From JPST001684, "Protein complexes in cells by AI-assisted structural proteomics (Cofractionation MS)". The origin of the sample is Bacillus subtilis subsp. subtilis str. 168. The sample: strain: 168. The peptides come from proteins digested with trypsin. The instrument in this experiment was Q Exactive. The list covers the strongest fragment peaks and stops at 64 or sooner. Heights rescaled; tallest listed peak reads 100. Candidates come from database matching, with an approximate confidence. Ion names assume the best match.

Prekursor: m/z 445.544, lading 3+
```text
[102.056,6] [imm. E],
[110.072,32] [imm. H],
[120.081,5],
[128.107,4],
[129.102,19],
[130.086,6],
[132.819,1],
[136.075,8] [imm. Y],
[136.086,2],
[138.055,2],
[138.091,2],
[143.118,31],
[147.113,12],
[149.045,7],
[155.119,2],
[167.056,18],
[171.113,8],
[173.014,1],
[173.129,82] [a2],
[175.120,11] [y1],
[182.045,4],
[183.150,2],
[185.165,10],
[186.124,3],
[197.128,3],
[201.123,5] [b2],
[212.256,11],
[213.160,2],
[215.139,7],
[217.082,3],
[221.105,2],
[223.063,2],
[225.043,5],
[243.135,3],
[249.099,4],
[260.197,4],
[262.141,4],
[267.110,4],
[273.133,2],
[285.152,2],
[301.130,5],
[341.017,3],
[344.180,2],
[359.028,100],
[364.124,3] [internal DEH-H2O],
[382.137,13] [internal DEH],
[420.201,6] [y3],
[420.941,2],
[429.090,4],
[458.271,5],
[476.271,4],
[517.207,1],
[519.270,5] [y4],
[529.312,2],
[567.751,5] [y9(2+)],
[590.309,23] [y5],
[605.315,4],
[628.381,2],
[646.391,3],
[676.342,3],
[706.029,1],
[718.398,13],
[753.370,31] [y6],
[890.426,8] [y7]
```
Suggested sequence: SLDEHYAVNMR, near certain
Mods: none
Molecular formula: C56H87N17O19S
Matched intensity: 40%
Bonds covered: 7 of 10
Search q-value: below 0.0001
Precursor neutral mass: 1333.610 Da